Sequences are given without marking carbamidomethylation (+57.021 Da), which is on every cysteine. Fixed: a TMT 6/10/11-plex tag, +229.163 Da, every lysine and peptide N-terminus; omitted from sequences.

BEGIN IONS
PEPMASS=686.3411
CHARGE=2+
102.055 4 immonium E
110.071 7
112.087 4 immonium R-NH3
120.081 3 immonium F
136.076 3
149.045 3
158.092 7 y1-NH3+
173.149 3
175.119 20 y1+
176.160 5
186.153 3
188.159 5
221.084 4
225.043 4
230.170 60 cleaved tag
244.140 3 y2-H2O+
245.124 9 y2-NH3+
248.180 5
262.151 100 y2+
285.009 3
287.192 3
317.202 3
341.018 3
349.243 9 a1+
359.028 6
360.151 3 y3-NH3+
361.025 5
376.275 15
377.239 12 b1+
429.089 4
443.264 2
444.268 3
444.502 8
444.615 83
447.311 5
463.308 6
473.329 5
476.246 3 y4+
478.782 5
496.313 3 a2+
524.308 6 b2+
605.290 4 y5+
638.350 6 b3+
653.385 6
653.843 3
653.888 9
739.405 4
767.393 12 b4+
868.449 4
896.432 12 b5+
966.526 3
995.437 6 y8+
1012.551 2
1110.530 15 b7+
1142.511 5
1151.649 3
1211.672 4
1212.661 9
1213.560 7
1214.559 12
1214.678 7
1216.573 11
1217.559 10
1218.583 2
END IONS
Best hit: FFNEEVDSR (prob. 99%)
PTMs: only the fixed ones | Theoretical neutral mass: 1370.6669 Da | Mass error: +0.5 ppm | Cleavages seen: 7 of 8 | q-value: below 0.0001 | Taxon: Rattus norvegicus | Order not shown by the fragments: V6-D7

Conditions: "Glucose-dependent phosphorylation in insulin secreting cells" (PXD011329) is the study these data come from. The sample derives from Rattus norvegicus. Sample conditions: strain: INS-1E; material: cell lysate; medium: Krebs-Ringer bicarbonate HEPES buffer; multiplexed conditions: high glucose 16.7 mM and low glucose 2.5 mM at 5, 30 and 60 min. The peptides come from proteins digested with trypsin. Data were collected on LTQ Orbitrap Elite.